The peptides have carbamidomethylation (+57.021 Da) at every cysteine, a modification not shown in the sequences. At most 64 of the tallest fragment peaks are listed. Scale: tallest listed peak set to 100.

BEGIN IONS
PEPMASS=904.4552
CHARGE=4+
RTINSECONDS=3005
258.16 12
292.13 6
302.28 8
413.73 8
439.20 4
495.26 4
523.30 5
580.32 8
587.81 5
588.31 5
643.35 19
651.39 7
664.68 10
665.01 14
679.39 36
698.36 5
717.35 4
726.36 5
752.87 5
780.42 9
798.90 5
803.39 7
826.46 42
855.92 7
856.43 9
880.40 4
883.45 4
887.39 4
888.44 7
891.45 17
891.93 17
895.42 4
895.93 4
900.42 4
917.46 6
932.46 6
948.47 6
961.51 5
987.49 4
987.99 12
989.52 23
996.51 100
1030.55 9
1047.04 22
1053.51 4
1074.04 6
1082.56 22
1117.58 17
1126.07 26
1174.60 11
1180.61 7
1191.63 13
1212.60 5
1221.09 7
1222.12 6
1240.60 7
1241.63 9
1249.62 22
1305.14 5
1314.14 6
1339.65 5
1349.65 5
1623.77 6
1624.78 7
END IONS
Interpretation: RTPPAGVFYQGW[Trp->Kynurenin]SATPIANGSLGHDIHHPRGDAK
Probability correct: 90%
PTMs: oxidation to kynurenine on W12
Calculated monoisotopic mass: 3613.7927 Da
Backbone bonds with an ion: 20 of 33
Measured neutral mass: 3613.792 Da
Annotated peaks:
* 258.16 = b2
* 292.13 = int(YQ)
* 413.73 = b8++
* 495.26 = b9++
* 523.30 = b5
* 580.32 = b6
* 587.81 = b11++
* 588.31 = b11++ 13C
* 643.35 = y6
* 651.39 = a7
* 664.68 = y19+++
* 665.01 = y19+++ 13C
* 679.39 = b7
* 698.36 = y20+++
* 717.35 = b13-H2O++
* 726.36 = b13++
* 752.87 = b14-H2O++
* 780.42 = y7
* 798.90 = y15++
* 803.39 = b15-H2O++
* 826.46 = b8
* 855.92 = y16++
* 856.43 = y16++ 13C
* 891.45 = y17++
* 917.46 = y8
* 987.49 = y19-H2O++
* 987.99 = y19-NH3++
* 989.52 = b9
* 996.51 = y19++
* 1030.55 = y9
* 1047.04 = y20++
* 1074.04 = y21-NH3++
* 1082.56 = y21++
* 1117.58 = b10
* 1126.07 = y22++
* 1174.60 = b11
* 1212.60 = y23-NH3++
* 1221.09 = y23++
* 1240.60 = y24-H2O++
* 1249.62 = y24++
* 1305.14 = y25-NH3++
* 1339.65 = y12
* 1349.65 = b26++
* 1623.77 = b15
* 1624.78 = b15 13C

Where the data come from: Protease used: trypsin. Precursors were fragmented using HCD; instrument: Q Exactive HF-X.